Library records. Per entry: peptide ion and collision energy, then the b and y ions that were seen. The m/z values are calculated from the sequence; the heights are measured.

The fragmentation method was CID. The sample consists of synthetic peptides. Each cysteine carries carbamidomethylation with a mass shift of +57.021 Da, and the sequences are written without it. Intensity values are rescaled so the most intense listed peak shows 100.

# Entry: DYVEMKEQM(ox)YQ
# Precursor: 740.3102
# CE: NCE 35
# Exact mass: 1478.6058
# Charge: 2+
m/z	I	annotation
279.098	34	b2
310.140	48	y2
378.166	33	b3
448.197	1	b7 2+
457.175	33	y3
487.210	1	y7 2+
507.209	37	b4
512.226	2	b8 2+
551.731	9	y8 2+
585.234	30	y4
585.744	30	b9 2+
601.265	70	y9 2+
638.249	54	b5
667.276	46	b10 2+
682.797	62	y10 2+
714.276	40	y5
766.344	15	b6
842.371	78	y6
895.387	25	b7
973.412	75	y7
1023.445	53	b8
1102.454	89	y8
1170.481	100	b9
1201.523	11	y9
1333.544	72	b10

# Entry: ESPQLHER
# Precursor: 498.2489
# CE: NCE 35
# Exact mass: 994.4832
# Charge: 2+
m/z	I	annotation
175.119	6	y1
217.082	2	b2
277.656	1	y4 2+
304.162	7	y2
346.672	1	b6 2+
390.212	100	y6 2+
411.193	2	b7 2+
433.728	31	y7 2+
441.220	18	y3
442.193	5	b4
554.305	8	y4
555.277	6	b5
682.363	2	y5
692.336	3	b6
779.416	10	y6
821.379	3	b7
866.448	1	y7

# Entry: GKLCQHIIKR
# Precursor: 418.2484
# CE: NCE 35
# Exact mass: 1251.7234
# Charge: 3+
m/z	I	annotation
150.108	1	b3 2+
152.111	1	y2 2+
175.119	14	y1
186.124	7	b2
208.653	1	y3 2+
230.123	1	b4 2+
265.195	5	y4 2+
294.152	3	b5 2+
299.208	3	b3
303.214	4	y2
333.724	9	y5 2+
362.682	6	b6 2+
397.753	7	y6 2+
416.298	1	y3
459.238	1	b4
475.766	1	b8 2+
477.769	23	y7 2+
529.382	7	y4
534.311	100	y8 2+
539.813	4	b9 2+
587.297	1	b5
598.358	1	y9 2+
666.441	2	y5
724.356	5	b6
794.500	2	y6
837.440	1	b7
950.524	1	b8
954.530	1	y7

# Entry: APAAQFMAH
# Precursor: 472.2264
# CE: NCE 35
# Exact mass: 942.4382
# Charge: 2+
m/z	I	annotation
156.077	21	y1
169.097	11	b2
227.114	6	y2
240.134	13	b3
253.115	1	y4 2+
311.171	10	b4
317.144	4	y5 2+
352.663	2	y6 2+
358.154	7	y3
388.181	5	y7 2+
436.708	100	y8 2+
439.230	11	b5
505.223	23	y4
586.298	6	b6
633.281	17	y5
704.318	23	y6
717.339	5	b7
775.356	40	y7
788.376	17	b8
872.408	1	y8

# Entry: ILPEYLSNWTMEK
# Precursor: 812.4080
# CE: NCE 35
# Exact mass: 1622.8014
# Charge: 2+
m/z	I	annotation
227.175	1	b2
276.155	1	y2
324.228	1	b3
407.196	1	y3
448.203	1	y7 2+
453.271	2	b4
508.244	2	y4
586.276	1	y9 2+
616.334	2	b5
694.323	1	y5
699.324	100	y11 2+
729.418	4	b6
755.866	1	y12 2+
816.450	1	b7
895.398	6	y7
930.493	1	b8
1008.482	3	y8
1116.572	2	b9
1171.545	3	y9
1217.620	2	b10
1300.588	1	y10
1348.661	1	b11
1397.641	6	y11
1477.703	1	b12
1510.725	1	y12

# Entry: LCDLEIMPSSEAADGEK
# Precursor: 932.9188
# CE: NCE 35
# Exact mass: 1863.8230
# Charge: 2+
m/z	I	annotation
274.122	1	b2
276.155	1	y2
333.177	1	y3
389.149	5	b3
447.196	1	y9 2+
448.204	1	y4
502.233	3	b4
519.241	2	y5
561.243	1	y11 2+
590.278	2	y6
631.276	10	b5
682.306	1	y13 2+
719.321	1	y7
738.848	1	y14 2+
744.360	22	b6
796.361	1	y15 2+
806.353	2	y8
875.400	31	b7
876.377	12	y16 2+
893.385	3	y9
972.453	4	b8
990.437	100	y10
1059.485	1	b9
1121.478	59	y11
1146.517	1	b10
1234.562	22	y12
1275.560	1	b11
1346.597	2	b12
1363.605	11	y13
1417.634	1	b13
1476.689	2	y14
1532.661	2	b14
1589.682	1	b15
1591.716	3	y15
1718.725	1	b16
1751.746	1	y16

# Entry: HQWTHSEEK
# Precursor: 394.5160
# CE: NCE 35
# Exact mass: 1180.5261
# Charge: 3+
m/z	I	annotation
147.113	29	y1
203.103	5	y3 2+
266.125	24	b2
276.155	41	y2
277.130	17	b4 2+
315.148	30	y5 2+
345.659	62	b5 2+
365.672	63	y6 2+
405.198	9	y3
452.204	29	b3
453.696	100	b7 2+
458.712	31	y7 2+
492.230	72	y4
518.218	76	b8 2+
553.252	55	b4
629.289	15	y5
690.311	8	b5
730.337	10	y6
916.416	2	y7

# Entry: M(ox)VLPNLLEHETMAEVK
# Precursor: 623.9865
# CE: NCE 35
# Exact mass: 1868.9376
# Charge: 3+
m/z	I	annotation
246.181	2	y2
247.111	6	b2
289.154	1	y5 2+
360.195	11	b3
375.224	1	y3
404.199	1	y7 2+
446.261	1	y4
457.248	1	b4
472.729	2	y8 2+
532.284	1	b9 2+
537.250	1	y9 2+
571.291	1	b5
577.301	1	y5
593.792	2	y10 2+
596.805	2	b10 2+
647.329	1	b11 2+
650.334	1	y11 2+
678.349	1	y6
684.375	1	b6
707.356	2	y12 2+
712.849	1	b12 2+
748.368	1	b13 2+
755.882	100	y13 2+
797.459	1	b7
807.392	1	y7
812.889	90	b14 2+
861.958	3	y15 2+
862.423	4	b15 2+
926.502	1	b8
944.451	1	y8
1063.560	1	b9
1073.493	1	y9
1186.577	1	y10
1192.603	1	b10
1293.651	1	b11
1299.661	1	y11
1413.704	1	y12
1424.691	1	b12
1495.728	1	b13
1510.757	1	y13